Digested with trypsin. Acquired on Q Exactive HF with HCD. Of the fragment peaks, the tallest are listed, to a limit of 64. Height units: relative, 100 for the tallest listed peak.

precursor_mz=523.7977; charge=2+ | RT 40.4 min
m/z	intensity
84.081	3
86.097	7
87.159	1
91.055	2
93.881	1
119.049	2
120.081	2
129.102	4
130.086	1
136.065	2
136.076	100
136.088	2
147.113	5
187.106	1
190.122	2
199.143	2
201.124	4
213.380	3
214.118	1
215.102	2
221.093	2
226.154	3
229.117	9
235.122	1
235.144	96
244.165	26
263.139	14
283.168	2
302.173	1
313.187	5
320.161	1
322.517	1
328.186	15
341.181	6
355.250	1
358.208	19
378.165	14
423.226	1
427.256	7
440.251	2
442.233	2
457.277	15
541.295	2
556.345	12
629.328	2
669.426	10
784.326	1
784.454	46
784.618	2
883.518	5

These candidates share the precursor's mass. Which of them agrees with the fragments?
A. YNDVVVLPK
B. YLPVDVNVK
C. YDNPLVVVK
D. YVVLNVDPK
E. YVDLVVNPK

YVDLVVNPK, choice E. Matched ions (b and y): 3 for A, 2 for B, 2 for C, 5 for D and 10 for E.

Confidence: confident, 99%
Marked peaks: imm K-NH3 at 84.081 | imm L/I at 86.097 | y1-H2O at 129.102 | y1-NH3 at 130.086 | imm Y at 136.076 | y1 at 147.113 | internal-VD-CO at 187.106 | internal-VV at 199.143 | internal-DL-CO at 201.124 | internal-VN at 214.118 | internal-VD at 215.102 | y2-H2O at 226.154 | internal-DL at 229.117 | a2 at 235.144 | y2 at 244.165 | b2 at 263.139 | internal-VVN at 313.187 | internal-VDL at 328.186 | y3-NH3 at 341.181 | y3 at 358.208 | b3 at 378.165 | internal-VDLV at 427.256 | y4-NH3 at 440.251 | y4 at 457.277 | y5 at 556.345 | y6 at 669.426 | y7 at 784.454 | y8 at 883.518